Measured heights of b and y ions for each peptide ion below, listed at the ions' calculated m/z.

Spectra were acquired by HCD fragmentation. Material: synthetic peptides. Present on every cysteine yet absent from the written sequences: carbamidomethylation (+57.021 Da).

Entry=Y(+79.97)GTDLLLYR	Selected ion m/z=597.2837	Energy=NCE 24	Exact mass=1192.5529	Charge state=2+
mz	INTENSITY [%]	Ion
175.119	25	y1
301.058	24	b2
338.182	84	y2
402.106	23	b3
447.258	3	y7^2+
451.266	100	y3
517.133	16	b4
564.350	89	y4
630.217	27	b5
677.434	33	y5
743.301	27	b6
792.461	43	y6
856.385	16	b7
893.509	16	y7
950.531	10	y8
1019.449	5	b8

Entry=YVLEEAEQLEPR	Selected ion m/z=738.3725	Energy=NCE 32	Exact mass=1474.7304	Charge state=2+
mz	INTENSITY [%]	Ion
175.119	7	y1
263.139	94	b2
272.172	100	y2
376.223	12	b3
401.214	21	y3
505.266	6	b4
514.298	18	y4
607.307	2	y10^2+
634.308	2	b5
642.357	28	y5
705.345	2	b6
771.400	33	y6
834.388	2	b7
842.437	57	y7
971.479	69	y8
1100.522	65	y9
1213.606	89	y10
1312.674	4	y11

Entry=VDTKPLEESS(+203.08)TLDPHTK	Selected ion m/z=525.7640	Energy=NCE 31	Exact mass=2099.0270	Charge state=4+
mz	INTENSITY [%]	Ion
147.113	5	y1
215.103	22	b2
241.640	9	y4^2+
248.160	8	y2
316.150	5	b3
355.695	4	y6^2+
385.219	7	y3
392.216	2	b7^2+
406.219	6	y7^2+
444.245	1	b4
456.737	6	b8^2+
482.272	100	y4
500.253	3	b9^2+
597.299	25	y5
654.382	4	b6
710.383	26	y6
783.425	12	b7
811.431	23	y7
912.467	13	b8
999.499	6	b9
1188.574	1	y9
1317.617	3	y10

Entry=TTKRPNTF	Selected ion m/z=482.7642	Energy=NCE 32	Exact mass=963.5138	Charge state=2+
mz	INTENSITY [%]	Ion
166.086	28	y1
203.103	26	b2
267.134	19	y2
349.701	12	b6^2+
381.716	17	y6^2+
400.225	14	b7^2+
432.240	37	y7^2+
478.230	11	y4
487.299	18	b4
634.331	36	y5
698.394	29	b6
762.426	100	y6
799.442	7	b7
863.473	24	y7

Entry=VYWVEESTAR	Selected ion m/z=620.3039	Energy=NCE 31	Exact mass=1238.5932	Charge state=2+
mz	INTENSITY [%]	Ion
175.119	6	y1
246.156	3	y2
263.139	26	b2
347.204	4	y3
434.236	18	y4
449.218	20	b3
489.238	5	y8^2+
548.287	2	b4
563.278	29	y5
692.321	100	y6
791.389	90	y7
977.469	97	y8
1140.532	8	y9

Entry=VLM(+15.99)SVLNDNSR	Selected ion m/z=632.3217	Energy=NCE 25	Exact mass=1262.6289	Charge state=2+
mz	INTENSITY [%]	Ion
175.119	2	y1
213.160	22	b2
262.151	3	y2
360.195	28	b3
376.194	7	y3
447.227	13	b4
491.221	9	y4
526.245	55	y9^2+
546.296	12	b5
582.788	23	y10^2+
605.264	40	y5
659.380	5	b6
718.348	100	y6
817.416	19	y7
904.448	59	y8
1051.484	28	y9

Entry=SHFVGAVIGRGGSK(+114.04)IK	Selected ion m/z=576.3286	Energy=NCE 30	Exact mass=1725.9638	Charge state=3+
mz	INTENSITY [%]	Ion
147.113	7	y1
225.098	76	b2
260.197	3	y2
372.167	29	b3
458.770	1	y8^2+
471.235	5	b4
515.312	2	y9^2+
564.846	3	y10^2+
599.294	1	b6
600.365	4	y11^2+
628.875	37	y12^2+
678.410	53	y13^2+
698.362	2	b7
703.410	2	y6
734.394	2	b14^2+
751.944	100	y14^2+
790.936	1	b15^2+
916.532	3	y8
1029.616	3	y9
1128.685	2	y10
1256.743	2	y12

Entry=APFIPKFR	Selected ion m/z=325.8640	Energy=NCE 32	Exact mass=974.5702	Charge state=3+
mz	INTENSITY [%]	Ion
169.097	2	b2
175.119	23	y1
274.171	22	y4^2+
322.187	26	y2
330.713	2	y5^2+
450.282	14	y3
547.335	100	y4
660.419	16	y5
807.488	14	y6

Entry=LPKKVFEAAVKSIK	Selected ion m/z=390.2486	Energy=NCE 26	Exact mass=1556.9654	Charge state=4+
mz	INTENSITY [%]	Ion
147.113	5	y1
287.700	1	y5^2+
323.218	1	y6^2+
347.229	6	y3
358.737	5	y7^2+
423.258	2	y8^2+
449.950	7	y12^3+
457.279	1	b8^2+
475.324	5	y4
482.301	100	y13^3+
492.797	4	b9^2+
496.792	5	y9^2+
542.332	1	b10^2+
546.327	3	y10^2+
574.392	3	y5
610.374	9	y11^2+
645.429	3	y6
649.895	2	b12^2+
674.422	4	y12^2+
716.466	3	y7

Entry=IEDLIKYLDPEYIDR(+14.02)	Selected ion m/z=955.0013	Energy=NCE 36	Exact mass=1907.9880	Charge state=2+
mz	INTENSITY [%]	Ion
189.135	22	y1
243.134	12	b2
358.161	70	b3
471.245	22	b4
580.309	8	y4
584.329	3	b5
663.340	3	y10^2+
806.404	100	y6
875.487	4	b7
921.431	12	y7
1034.515	14	y8
1103.598	1	b9
1197.579	23	y9
1325.674	16	y10
1438.758	3	y11